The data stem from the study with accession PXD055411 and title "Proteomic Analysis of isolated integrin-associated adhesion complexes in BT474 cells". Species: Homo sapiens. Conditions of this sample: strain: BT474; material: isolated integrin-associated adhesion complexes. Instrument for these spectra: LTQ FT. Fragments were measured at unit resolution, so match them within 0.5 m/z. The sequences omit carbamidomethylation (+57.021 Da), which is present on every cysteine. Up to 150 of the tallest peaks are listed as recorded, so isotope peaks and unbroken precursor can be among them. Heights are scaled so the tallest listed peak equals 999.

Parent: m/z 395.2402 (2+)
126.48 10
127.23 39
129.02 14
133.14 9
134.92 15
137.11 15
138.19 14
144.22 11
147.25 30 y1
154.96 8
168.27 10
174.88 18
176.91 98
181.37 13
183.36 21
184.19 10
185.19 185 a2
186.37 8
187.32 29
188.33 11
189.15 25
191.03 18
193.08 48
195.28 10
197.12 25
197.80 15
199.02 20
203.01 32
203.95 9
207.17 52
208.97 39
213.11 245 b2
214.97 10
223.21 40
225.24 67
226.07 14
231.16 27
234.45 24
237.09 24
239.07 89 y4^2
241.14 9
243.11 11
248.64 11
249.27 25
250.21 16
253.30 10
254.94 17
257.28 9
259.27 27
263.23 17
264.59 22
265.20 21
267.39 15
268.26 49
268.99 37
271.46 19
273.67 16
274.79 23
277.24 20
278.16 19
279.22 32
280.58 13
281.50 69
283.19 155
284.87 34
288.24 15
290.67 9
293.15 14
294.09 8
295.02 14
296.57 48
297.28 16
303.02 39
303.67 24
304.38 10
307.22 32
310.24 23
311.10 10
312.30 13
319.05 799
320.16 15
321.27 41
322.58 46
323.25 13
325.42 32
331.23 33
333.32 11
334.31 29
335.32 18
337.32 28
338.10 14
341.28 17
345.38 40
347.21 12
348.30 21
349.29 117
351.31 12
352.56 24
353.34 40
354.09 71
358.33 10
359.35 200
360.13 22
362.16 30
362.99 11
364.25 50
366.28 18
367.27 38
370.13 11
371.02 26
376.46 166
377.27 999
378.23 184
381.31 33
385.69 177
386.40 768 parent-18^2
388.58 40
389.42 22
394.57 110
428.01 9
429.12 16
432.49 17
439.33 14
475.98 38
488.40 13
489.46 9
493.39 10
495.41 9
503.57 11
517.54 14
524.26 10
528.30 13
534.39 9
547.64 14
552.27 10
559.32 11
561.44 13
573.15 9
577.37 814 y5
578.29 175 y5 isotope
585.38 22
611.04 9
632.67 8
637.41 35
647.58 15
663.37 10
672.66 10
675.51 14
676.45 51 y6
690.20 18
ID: LVTDLTK
Estimated probability: 55%
Other contenders: none found
Observed mass: 788.466 Da